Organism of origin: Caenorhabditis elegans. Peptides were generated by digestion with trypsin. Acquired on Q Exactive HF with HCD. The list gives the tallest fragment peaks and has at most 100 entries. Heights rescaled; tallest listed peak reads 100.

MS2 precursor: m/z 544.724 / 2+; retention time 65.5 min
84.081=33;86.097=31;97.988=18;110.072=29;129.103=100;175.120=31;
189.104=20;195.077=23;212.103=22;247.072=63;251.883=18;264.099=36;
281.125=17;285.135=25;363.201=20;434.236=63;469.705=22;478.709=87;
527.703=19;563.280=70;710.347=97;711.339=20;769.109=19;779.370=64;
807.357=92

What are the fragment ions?
mz,ion
710.347,y6+
563.280,y5+
779.370,y7-H3PO4+
434.236,y4+
175.120,y1+
195.077,b2-NH3+
212.103,b2+
363.201,y3+
281.125,b3-H3PO4+

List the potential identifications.
NPS[Phospho]FEATSR - very high, 99%

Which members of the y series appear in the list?
y1, y3, y4, y5 and y6.